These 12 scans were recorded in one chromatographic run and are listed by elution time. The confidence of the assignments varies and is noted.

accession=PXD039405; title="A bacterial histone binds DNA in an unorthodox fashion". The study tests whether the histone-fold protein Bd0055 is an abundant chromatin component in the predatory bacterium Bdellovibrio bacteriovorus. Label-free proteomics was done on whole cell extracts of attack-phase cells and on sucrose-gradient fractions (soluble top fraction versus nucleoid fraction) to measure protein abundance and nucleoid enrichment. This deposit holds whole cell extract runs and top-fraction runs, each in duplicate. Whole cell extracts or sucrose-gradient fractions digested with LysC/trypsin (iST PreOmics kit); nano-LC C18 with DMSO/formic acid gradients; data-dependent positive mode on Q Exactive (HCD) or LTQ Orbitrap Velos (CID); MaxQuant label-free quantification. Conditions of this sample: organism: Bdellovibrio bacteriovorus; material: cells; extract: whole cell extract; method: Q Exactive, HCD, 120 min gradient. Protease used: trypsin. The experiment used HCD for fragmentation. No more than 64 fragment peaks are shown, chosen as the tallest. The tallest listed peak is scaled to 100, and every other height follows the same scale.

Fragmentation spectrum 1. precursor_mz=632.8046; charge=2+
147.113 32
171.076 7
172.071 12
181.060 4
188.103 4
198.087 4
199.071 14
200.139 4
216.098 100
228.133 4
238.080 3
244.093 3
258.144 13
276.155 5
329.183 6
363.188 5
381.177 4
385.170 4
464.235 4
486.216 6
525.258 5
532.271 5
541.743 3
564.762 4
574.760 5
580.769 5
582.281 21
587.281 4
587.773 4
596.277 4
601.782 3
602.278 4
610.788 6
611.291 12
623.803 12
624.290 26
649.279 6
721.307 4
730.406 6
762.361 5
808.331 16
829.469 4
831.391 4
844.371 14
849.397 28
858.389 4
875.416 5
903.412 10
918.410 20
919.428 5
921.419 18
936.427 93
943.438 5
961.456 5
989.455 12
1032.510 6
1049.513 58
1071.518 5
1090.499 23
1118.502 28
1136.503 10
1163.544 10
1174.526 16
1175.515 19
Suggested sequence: not identified
Neutral mass: 1263.595 Da

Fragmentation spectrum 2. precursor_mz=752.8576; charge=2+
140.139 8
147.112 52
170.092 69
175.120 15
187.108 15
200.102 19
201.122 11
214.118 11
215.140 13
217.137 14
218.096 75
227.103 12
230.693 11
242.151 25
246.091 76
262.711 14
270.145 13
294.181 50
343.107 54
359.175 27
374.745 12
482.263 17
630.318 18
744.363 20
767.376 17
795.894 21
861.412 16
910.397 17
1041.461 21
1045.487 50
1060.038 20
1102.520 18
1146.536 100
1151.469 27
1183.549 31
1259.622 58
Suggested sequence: NMLTGQNLESTFK plus a sodium ion in place of a proton (+21.982 Da), site not determined (prob. 0.90)
Neutral mass: 1503.701 Da
Peak identities: 147.112 y1+; 294.181 y2+; 482.263 y4+; 1045.487 y9+; 1146.536 y10+; 1259.622 y11+; 630.318 y11++; 246.091 b2+; 359.175 b3+; 218.096 a2+; 215.140 LT internal

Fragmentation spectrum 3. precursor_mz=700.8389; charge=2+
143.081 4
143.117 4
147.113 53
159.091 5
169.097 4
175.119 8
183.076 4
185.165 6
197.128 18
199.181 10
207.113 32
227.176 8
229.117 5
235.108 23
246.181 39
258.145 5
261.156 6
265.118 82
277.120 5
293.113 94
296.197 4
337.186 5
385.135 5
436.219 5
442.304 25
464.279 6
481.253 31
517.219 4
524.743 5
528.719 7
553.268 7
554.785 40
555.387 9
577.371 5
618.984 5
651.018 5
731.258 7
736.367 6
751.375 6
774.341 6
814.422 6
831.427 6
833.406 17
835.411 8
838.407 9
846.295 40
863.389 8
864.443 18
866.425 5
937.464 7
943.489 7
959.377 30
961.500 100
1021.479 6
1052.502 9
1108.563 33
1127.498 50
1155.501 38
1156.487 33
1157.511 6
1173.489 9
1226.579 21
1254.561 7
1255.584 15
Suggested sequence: YEFPGDDIPVVK with a sodium ion in place of a proton (+21.982 Da) (unlocalised) (prob. 0.90)
Neutral mass: 1399.663 Da
Peak identities: 147.113 y1+; 246.181 y2+; 442.304 y4+; 555.387 y5+; 864.443 y8+; 961.500 y9+; 481.253 y9++; 1108.563 y10+; 554.785 y10++; 293.113 b2+; 731.258 b6+; 846.295 b7+; 959.377 b8+; 1155.501 b10+; 1254.561 b11+; 943.489 y9-H2O+; 265.118 a2+; 1127.498 a10+; 197.128 PV internal; 229.117 DI internal; 277.120 EF internal; 296.197 PVV internal

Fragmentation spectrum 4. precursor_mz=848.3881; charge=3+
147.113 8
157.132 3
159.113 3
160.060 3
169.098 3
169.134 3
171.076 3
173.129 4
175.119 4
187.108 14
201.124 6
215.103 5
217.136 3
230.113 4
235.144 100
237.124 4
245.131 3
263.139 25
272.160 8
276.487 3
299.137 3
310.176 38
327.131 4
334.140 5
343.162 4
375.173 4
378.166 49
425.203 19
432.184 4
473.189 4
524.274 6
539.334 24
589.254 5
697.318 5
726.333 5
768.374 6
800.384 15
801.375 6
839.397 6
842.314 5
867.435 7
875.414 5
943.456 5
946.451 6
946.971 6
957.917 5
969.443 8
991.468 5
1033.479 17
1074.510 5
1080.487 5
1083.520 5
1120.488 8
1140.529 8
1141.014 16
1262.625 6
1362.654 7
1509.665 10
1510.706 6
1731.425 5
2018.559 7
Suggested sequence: YVDVGATYYFN[+0.9840]KNMSTYVDYK at M+1 (prob. 0.85); else YVDVGATYYFNKN[+0.9840]MSTYVDYK at M+1 (prob. 0.05)
Neutral mass: 2542.142 Da (M+1 peak)
Peak identities (best match): 147.113 y1+; 310.176 y2+; 425.203 y3+; 524.274 y4+; 875.414 y7+; 1120.488 y9+; 1510.706 y12+; 969.443 y15++; 1033.479 y17++; 1140.529 y19++; 263.139 b2+; 378.166 b3+; 245.131 b2-H2O+; 235.144 a2+; 187.108 VD-CO internal; 215.103 VD internal; 230.113 GAT internal; 343.162 DVGA internal

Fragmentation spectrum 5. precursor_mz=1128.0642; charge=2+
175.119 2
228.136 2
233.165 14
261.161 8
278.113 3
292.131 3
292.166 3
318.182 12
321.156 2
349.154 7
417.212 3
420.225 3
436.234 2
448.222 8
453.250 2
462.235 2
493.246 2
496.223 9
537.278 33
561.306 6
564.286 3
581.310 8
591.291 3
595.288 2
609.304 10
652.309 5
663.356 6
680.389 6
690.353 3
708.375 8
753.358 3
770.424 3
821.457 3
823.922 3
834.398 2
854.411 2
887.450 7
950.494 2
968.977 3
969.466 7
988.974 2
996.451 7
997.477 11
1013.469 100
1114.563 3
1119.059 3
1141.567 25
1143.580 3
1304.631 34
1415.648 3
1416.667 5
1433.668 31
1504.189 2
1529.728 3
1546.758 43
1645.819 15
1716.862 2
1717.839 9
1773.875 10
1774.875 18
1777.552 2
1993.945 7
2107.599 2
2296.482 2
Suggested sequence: FIGYGAVLEYKPYTDTNFR at M+1 (prob. 0.99)
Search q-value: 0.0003
Neutral mass: 2254.114 Da (M+1 peak)
Peak identities: 175.119 y1+; 436.234 y3+; 537.278 y4+; 652.309 y5+; 753.358 y6+; 1013.469 y8+; 1141.567 y9+; 1304.631 y10+; 1433.668 y11+; 1546.758 y12+; 1645.819 y13+; 1716.862 y14+; 1773.875 y15+; 887.450 y15++; 968.977 y16++; 1993.945 y17+; 997.477 y17++; 261.161 b2+; 318.182 b3+; 609.304 b6+; 708.375 b7+; 821.457 b8+; 950.494 b9+; 1717.839 b15+; 996.451 y8-NH3+; 1415.648 y11-H2O+; 1416.667 y11-NH3+; 1529.728 y12-NH3+; 988.974 y17-NH3++; 591.291 b6-H2O+; 690.353 b7-H2O+; 233.165 a2+; 581.310 a6+; 1119.059 prec-NH3++; 228.136 GAV internal; 278.113 GYG internal; 292.131 YGA internal; 292.166 YK internal; 349.154 GYGA internal; 1774.875 y15+ 13C

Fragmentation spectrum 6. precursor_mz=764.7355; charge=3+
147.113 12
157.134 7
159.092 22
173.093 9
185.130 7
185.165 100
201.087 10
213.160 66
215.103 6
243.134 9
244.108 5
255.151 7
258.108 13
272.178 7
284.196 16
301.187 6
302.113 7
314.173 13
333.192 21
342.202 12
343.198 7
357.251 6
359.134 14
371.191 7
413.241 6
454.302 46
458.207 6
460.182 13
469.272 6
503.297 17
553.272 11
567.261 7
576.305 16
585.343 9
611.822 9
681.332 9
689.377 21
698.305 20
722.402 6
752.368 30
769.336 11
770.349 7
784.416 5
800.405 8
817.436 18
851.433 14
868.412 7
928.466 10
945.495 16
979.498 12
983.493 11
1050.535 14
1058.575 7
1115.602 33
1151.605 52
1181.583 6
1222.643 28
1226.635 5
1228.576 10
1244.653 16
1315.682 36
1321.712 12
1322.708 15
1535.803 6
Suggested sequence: VLEATGWDVVAPANFHMPPLK (prob. 0.99)
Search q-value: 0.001
Neutral mass: 2291.185 Da
Peak identities: 147.113 y1+; 357.251 y3+; 454.302 y4+; 585.343 y5+; 722.402 y6+; 1151.605 y10+; 576.305 y10++; 1222.643 y11+; 611.822 y11++; 1321.712 y12+; 1535.803 y14+; 213.160 b2+; 342.202 b3+; 413.241 b4+; 185.165 a2+; 173.093 AT internal; 201.087 EA internal; 215.103 DV internal; 243.134 LE internal; 244.108 GW internal; 302.113 WD internal; 314.173 LEA internal; 359.134 GWD internal; 458.207 GWDV internal; 460.182 TGWD internal; 698.305 PANFHM internal; 159.092 immonium W; 1322.708 y12+ 13C

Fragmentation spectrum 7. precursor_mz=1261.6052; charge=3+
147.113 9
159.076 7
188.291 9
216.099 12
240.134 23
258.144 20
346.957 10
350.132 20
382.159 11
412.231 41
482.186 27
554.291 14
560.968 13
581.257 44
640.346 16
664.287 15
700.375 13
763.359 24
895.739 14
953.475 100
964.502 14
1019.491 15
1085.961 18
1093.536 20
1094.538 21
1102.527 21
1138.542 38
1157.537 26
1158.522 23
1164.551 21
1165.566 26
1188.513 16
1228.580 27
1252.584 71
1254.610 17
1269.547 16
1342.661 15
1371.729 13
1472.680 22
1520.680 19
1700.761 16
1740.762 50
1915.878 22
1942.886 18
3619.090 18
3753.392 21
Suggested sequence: GSLASGVQIDNSETMVYINTDLMLAGM[+15.9949]PSELDHQK at M+2 (prob. 0.85)
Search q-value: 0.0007
Neutral mass: 3781.794 Da (M+2 peak)
Peak identities: 147.113 y1+; 412.231 y3+; 640.346 y5+; 953.475 y8+; 1157.537 y10+; 1228.580 y11+; 1472.680 y13+; 1915.878 y17+; 258.144 b3+; 700.375 b8+; 1093.536 y10-CH4SO+; 240.134 b3-H2O+; 554.291 b7-H2O+; 216.099 ASG internal; 1094.538 y10-CH4SO+ 13C

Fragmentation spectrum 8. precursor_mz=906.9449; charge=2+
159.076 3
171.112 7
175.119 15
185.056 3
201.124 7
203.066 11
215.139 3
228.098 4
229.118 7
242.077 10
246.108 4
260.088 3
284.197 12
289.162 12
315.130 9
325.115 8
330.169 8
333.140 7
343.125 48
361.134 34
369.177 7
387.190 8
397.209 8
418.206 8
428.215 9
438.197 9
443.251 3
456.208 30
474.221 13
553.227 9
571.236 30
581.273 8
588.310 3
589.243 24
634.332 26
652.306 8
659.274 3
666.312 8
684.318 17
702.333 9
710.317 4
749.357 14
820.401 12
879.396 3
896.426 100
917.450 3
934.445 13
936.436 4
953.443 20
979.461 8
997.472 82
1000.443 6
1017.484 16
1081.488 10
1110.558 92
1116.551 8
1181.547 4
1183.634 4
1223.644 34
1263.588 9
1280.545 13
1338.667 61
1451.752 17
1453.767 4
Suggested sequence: DSGTIDIITPFAYENR at M+1 (prob. 0.99)
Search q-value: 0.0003
Neutral mass: 1811.875 Da (M+1 peak)
Peak identities: 175.119 y1+; 289.162 y2+; 418.206 y3+; 581.273 y4+; 652.306 y5+; 896.426 y7+; 997.472 y8+; 1110.558 y9+; 1223.644 y10+; 1338.667 y11+; 1451.752 y12+; 203.066 b2+; 260.088 b3+; 361.134 b4+; 474.221 b5+; 589.243 b6+; 702.333 b7+; 879.396 y7-NH3+; 979.461 y8-H2O+; 185.056 b2-H2O+; 242.077 b3-H2O+; 343.125 b4-H2O+; 456.208 b5-H2O+; 571.236 b6-H2O+; 684.318 b7-H2O+; 333.140 a4+; 159.076 GT internal; 201.124 ID-CO internal; 215.139 TI internal; 228.098 SGT-H2O internal; 229.118 ID internal; 246.108 SGT internal; 330.169 TID internal; 387.190 GTID internal; 443.251 TIDI internal

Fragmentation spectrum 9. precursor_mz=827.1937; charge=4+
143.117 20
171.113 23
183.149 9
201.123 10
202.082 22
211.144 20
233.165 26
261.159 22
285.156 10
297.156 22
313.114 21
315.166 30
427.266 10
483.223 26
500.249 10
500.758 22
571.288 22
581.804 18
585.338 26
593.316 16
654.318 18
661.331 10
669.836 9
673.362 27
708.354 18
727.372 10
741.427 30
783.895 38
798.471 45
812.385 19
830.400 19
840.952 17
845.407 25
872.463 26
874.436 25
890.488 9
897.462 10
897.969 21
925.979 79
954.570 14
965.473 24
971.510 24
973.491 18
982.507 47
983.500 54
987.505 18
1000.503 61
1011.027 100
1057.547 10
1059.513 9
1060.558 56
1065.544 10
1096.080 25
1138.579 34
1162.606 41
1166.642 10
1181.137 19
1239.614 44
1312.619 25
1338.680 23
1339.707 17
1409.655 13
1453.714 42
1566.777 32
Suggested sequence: NSLNAATASLGLAVGLGNIIDVTHEMGVTSHLK at M+2 (prob. 0.99)
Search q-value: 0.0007
Neutral mass: 3304.746 Da (M+2 peak)
Peak identities: 585.338 y5+; 741.427 y7+; 872.463 y8+; 1138.579 y10+; 1239.614 y11+; 1338.680 y12+; 669.836 y12++; 1453.714 y13+; 727.372 y13++; 1566.777 y14+; 783.895 y14++; 897.462 y16++; 925.979 y17++; 982.507 y18++; 1011.027 y19++; 1060.558 y20++; 1096.080 y21++; 1181.137 y23++; 202.082 b2+; 315.166 b3+; 500.249 b5+; 571.288 b6+; 830.400 b9+; 1000.503 b11+; 983.500 y9-H2O+; 661.331 y12-NH3++; 297.156 b3-H2O+; 483.223 b5-NH3+; 654.318 b7-H2O+; 812.385 b9-H2O+; 143.117 LG-CO internal; 171.113 LG internal; 201.123 SL internal; 285.156 LGN internal; 897.969 y16++ 13C

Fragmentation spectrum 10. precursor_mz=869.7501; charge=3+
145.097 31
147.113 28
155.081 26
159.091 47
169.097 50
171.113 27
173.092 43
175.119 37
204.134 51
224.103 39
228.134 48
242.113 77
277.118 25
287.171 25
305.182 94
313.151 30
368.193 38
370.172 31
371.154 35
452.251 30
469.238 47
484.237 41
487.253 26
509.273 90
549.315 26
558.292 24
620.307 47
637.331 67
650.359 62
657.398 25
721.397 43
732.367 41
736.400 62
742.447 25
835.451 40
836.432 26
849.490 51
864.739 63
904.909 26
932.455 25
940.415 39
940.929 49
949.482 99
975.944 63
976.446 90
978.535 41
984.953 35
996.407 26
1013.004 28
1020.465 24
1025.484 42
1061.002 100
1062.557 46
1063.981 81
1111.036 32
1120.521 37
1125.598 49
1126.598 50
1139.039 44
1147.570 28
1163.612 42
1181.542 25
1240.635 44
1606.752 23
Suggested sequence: SDPALSAFEFDNM[+15.9949]TINNATFQVR at M+3 (prob. 0.85)
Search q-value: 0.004
Neutral mass: 2606.228 Da (M+3 peak)
Peak identities: 175.119 y1+; 549.315 y4+; 650.359 y5+; 721.397 y6+; 835.451 y7+; 949.482 y8+; 1062.557 y9+; 1163.612 y10+; 371.154 b4+; 484.237 b5+; 932.455 y8-NH3+

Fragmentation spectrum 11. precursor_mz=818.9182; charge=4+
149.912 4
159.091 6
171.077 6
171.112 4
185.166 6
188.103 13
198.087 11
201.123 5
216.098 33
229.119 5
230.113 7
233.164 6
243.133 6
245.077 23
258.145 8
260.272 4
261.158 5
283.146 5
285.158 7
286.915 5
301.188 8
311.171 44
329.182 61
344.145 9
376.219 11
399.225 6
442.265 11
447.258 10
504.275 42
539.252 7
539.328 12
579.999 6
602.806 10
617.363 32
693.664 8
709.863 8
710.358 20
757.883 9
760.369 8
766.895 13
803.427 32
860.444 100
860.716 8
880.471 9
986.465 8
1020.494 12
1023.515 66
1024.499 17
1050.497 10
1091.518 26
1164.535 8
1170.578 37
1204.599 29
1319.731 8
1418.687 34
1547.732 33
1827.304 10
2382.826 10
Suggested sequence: NTILPDIRPDYYALVDELFYGGEIGATQK at M+1 (prob. 0.90)
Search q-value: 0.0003
Neutral mass: 3271.644 Da (M+1 peak)
Peak identities: 376.219 y3+; 447.258 y4+; 504.275 y5+; 617.363 y6+; 803.427 y8+; 860.444 y9+; 1023.515 y10+; 1170.578 y11+; 216.098 b2+; 329.182 b3+; 442.265 b4+; 539.328 b5+; 766.895 b13++; 258.145 y2-NH3+; 198.087 b2-H2O+; 311.171 b3-H2O+; 757.883 b13-H2O++; 188.103 a2+; 301.188 a3+; 171.112 IG internal; 201.123 DI-CO internal; 229.119 DI internal; 230.113 TQ internal; 233.164 LF-CO internal; 243.133 EL internal; 245.077 DE internal; 261.158 LF internal; 344.145 VDE internal; 399.225 ALVD internal

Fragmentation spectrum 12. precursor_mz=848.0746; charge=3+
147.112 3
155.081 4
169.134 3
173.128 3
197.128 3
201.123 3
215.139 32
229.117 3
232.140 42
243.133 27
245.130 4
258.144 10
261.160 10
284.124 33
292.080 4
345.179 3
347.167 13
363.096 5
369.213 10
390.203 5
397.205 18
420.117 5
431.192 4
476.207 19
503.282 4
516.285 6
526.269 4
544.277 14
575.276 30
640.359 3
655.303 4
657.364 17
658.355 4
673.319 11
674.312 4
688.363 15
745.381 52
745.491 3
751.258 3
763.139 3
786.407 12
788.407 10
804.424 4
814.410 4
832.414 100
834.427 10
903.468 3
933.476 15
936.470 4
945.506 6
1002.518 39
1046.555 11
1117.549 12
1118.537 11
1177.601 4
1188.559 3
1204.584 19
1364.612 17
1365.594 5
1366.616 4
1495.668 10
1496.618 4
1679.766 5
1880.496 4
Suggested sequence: EIFPGEIFLMC[+57.0215]SDGLSGLVEDGR at M+1 (prob. 0.99)
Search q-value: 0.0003
Neutral mass: 2541.202 Da (M+1 peak)
Peak identities: 232.140 y2+; 347.167 y3+; 476.207 y4+; 575.276 y5+; 688.363 y6+; 745.381 y7+; 832.414 y8+; 945.506 y9+; 1002.518 y10+; 1117.549 y11+; 1204.584 y12+; 1364.612 y13+; 1495.668 y14+; 243.133 b2+; 390.203 b3+; 544.277 b5+; 673.319 b6+; 786.407 b7+; 933.476 b8+; 1046.555 b9+; 1177.601 b10+; 814.410 y8-H2O+; 526.269 b5-H2O+; 655.303 b6-H2O+; 215.139 a2+; 516.285 a5+; 155.081 PG internal; 173.128 LS-CO internal; 201.123 LS internal; 229.117 VE internal; 245.130 FP internal; 258.144 GLS internal; 261.160 IF internal; 284.124 PGE internal; 292.080 MC[+57.0215] internal; 363.096 C[+57.0215]SD internal; 420.117 C[+57.0215]SDG internal; 431.192 FPGE internal; 657.364 PGEIFL internal